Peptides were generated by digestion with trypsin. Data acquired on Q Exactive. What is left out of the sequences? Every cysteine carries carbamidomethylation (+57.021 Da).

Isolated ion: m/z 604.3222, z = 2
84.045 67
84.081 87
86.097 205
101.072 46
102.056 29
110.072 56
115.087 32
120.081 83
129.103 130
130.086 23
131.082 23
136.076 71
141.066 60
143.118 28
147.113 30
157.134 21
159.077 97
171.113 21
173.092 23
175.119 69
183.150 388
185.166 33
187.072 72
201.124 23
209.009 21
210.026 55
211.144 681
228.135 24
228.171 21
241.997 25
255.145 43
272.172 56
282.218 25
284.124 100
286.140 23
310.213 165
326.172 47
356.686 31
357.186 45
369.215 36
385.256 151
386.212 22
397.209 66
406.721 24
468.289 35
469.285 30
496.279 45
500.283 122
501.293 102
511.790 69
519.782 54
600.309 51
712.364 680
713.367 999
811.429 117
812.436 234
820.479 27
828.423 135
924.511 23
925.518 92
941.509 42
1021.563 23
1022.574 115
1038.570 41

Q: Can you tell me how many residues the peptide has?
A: The peptide is 11 residues long.

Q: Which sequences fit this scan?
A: GEPLVPDDLPR [99%]

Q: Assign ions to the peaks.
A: 175.119 is y1 +R, 272.172 is y2 +P, 385.256 is y3 +L, 500.283 is y4 +D, 712.364 is y6 +PD, 356.686 is y6^2, 811.429 is y7 +V, 924.511 is y8 +L, 1021.563 is y9 +P, 187.072 is b2 +GE, 284.124 is b3 +P, 397.209 is b4 +L, 496.279 is b5 +V, 255.145 is y2-17, 159.077 is a2, 369.215 is a4, 310.213 is internal PLV, 326.172 is internal DLP, 84.045 is imm E-18, 86.097 is imm L/I, 102.056 is imm E

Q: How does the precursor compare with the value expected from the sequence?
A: Compared with the calculated m/z (604.3195), the error amounts to +4.5 ppm.